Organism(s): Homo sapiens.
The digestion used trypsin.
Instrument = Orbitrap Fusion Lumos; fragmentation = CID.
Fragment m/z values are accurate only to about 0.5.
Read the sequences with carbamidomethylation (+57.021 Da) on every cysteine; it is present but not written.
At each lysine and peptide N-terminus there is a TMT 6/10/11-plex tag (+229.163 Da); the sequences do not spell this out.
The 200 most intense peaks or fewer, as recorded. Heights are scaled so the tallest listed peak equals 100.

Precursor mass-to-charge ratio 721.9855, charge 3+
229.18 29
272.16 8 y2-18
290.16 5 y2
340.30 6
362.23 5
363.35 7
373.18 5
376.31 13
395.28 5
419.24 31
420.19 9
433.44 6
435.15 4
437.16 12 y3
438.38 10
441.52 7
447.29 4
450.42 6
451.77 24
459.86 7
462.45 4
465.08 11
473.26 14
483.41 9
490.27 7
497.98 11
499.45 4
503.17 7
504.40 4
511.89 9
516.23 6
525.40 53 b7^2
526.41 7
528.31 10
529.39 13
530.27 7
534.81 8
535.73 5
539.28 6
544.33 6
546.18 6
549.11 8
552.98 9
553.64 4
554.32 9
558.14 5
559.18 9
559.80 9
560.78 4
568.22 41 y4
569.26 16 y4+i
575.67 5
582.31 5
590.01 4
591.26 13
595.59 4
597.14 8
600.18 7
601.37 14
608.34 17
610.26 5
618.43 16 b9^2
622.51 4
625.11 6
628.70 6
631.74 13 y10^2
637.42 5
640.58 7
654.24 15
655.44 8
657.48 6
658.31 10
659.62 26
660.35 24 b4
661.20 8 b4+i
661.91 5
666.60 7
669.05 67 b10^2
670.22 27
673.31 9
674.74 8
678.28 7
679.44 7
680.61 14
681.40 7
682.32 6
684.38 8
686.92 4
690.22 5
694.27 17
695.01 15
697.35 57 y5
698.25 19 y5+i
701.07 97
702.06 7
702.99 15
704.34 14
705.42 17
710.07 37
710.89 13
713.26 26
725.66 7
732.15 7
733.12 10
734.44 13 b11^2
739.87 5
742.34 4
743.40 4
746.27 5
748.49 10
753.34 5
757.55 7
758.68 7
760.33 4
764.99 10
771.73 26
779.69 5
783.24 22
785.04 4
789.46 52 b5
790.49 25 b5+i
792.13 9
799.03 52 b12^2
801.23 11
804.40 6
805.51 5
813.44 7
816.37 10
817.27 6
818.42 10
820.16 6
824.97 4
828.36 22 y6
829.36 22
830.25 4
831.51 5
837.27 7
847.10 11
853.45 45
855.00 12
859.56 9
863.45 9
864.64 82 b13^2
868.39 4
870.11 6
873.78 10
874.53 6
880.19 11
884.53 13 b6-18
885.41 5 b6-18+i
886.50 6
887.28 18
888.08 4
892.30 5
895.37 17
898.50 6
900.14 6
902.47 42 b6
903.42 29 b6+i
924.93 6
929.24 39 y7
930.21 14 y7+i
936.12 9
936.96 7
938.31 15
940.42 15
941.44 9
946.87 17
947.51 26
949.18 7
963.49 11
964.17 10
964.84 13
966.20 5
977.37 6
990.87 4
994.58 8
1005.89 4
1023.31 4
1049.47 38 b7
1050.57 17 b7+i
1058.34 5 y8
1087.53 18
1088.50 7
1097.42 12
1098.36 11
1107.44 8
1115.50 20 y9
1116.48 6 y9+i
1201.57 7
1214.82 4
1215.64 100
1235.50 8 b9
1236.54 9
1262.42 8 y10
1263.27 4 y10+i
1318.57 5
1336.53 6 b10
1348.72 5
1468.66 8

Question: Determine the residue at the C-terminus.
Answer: Arginine, symbol R.

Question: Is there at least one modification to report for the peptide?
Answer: Yes, this peptide carries oxidation on M14.

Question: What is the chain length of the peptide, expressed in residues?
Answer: Residue count: 16.

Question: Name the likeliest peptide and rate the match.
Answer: TEAEELFGETMEMM[Oxidation]DR
Posterior probability: 98%